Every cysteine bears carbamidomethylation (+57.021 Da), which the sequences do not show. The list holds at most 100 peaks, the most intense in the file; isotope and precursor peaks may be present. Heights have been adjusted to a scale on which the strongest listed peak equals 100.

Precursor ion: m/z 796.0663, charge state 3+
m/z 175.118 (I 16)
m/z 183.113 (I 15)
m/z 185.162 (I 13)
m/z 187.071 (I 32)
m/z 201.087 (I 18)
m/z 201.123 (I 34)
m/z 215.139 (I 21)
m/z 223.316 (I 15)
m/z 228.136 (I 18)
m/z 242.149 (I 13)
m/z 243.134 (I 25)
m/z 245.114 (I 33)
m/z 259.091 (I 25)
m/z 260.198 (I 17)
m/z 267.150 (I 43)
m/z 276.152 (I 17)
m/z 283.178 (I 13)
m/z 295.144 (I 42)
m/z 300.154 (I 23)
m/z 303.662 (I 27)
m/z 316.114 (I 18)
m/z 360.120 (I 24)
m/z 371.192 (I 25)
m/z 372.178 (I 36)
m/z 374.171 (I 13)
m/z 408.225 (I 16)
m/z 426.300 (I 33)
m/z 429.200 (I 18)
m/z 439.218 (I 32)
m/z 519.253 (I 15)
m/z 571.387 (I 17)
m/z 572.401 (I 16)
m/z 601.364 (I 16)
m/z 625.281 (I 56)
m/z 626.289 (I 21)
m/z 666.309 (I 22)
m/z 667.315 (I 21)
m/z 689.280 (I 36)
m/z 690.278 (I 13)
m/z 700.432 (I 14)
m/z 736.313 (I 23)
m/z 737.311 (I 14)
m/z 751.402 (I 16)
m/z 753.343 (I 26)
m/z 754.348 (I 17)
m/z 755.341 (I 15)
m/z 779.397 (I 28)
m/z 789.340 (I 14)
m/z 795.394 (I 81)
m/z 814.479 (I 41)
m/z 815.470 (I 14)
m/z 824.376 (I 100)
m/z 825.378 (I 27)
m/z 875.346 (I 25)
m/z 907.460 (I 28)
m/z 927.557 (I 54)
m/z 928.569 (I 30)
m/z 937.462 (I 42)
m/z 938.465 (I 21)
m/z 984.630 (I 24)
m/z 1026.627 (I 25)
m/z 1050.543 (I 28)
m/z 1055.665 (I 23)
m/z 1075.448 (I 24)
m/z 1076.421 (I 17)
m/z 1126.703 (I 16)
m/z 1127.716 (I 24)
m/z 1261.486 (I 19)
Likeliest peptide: DAPM(+15.99)DSIEWAEVVINVNNILK
ID confidence: 90%
Calculated monoisotopic mass: 2385.1886 Da
Mass error: -4.8 ppm
Matched intensity: 13%
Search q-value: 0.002
Protein match: Nuclear pore complex protein Nup133 (NUP133, Q8WUM0)
Taxon: Homo sapiens
Measured neutral mass: 2385.177 Da
Peaks accounted for: y(2) at 260.20; y(5) at 601.36; y(6) at 700.43; y(7) at 814.48; y(8) at 927.56; y(9) at 1026.63; b(2) at 187.07; b(8) at 875.35
Another precursor seems to contribute: FFLEEIQLGEELLAQGEYEK, 3+, precursor 795.73. Ions: y(2) at 276.15; b(2) at 295.14; b(3) at 408.23; y(3) at 439.22; y(5) at 625.28; b(5) at 666.31; y(6) at 753.34; b(6) at 779.40; y(7) at 824.38; y(8) at 937.46; y(9) at 1050.54

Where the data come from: Species listed for the study: Caenorhabditis elegans and Homo sapiens. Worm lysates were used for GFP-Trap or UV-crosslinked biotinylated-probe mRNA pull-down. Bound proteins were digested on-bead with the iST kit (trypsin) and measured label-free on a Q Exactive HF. The enzyme used for digestion was trypsin. Data were collected with HCD fragmentation on Q Exactive HF.